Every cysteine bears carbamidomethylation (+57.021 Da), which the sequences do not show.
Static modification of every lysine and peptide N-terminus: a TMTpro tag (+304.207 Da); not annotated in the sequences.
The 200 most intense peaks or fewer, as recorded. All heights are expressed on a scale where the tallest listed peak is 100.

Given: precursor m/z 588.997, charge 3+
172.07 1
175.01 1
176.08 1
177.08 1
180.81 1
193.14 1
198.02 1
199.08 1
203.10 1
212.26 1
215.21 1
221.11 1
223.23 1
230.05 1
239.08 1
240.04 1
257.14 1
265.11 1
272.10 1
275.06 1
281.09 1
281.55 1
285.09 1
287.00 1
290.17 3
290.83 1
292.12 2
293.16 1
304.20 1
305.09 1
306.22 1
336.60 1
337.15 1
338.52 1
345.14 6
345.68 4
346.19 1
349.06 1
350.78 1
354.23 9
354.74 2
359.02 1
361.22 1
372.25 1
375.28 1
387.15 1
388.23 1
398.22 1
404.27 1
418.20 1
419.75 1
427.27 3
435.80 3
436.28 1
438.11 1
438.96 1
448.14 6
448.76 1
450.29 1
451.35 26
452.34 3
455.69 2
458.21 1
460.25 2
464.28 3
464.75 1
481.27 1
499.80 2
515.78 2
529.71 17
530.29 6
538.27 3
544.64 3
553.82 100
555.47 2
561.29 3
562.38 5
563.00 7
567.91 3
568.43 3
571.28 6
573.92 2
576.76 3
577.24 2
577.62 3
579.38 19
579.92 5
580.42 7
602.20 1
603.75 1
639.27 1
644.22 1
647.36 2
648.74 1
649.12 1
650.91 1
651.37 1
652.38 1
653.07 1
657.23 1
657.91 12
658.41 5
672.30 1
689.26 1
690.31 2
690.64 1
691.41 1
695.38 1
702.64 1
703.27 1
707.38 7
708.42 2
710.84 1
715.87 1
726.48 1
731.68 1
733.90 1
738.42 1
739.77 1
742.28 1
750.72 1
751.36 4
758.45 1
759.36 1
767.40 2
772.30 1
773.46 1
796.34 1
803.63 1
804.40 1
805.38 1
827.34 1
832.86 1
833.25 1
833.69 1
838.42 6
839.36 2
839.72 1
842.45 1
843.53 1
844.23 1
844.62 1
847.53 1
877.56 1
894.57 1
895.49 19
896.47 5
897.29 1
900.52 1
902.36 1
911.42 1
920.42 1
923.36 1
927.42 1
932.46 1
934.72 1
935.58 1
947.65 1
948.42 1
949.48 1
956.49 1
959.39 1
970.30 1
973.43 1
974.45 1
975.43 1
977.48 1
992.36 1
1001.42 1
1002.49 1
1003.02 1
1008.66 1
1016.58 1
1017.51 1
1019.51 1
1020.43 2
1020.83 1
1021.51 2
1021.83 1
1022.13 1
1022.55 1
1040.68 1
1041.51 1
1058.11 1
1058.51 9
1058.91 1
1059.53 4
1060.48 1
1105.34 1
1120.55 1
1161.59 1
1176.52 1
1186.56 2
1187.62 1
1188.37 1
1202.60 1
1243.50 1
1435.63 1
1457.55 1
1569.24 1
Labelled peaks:
451.35 → y1
579.38 → y2
895.49 → b6
529.71 → b7++
657.91 → b9++
1058.51 → b7
354.23 → y3++
707.38 → y3
448.14 → b6++
838.42 → b5
562.38 → y2-NH3
896.47 → b6 M+1
452.34 → y1 M+1
435.80 → y4++
464.28 → y5++
561.29 → y2-H2O
290.17 → y2++
767.40 → b4
499.80 → y6++
839.36 → b5 M+1
708.42 → y3 M+1
Possible identities: {"VFTDAGYQQK": "almost certain"}
Chemical formula: C68[13C]14H127N15[15N]4O23
Calculated monoisotopic mass: 1763.9703 Da
Explained intensity: 36%
Bond coverage: 6 of 9
Taxon: Streptomyces formicae
Measured neutral mass: 1763.969 Da
Stretches of unproven order: V1-D4

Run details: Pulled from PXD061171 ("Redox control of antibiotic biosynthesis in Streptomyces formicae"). Sample origin: Streptomyces formicae. Recorded for this sample: material: whole-cell biomass; medium: SFM agar; time: 5 days growth. The peptides come from proteins digested with trypsin. Instrument: Orbitrap Eclipse (fragmentation by CID). MS2 resolution: low (0.5 m/z tolerance).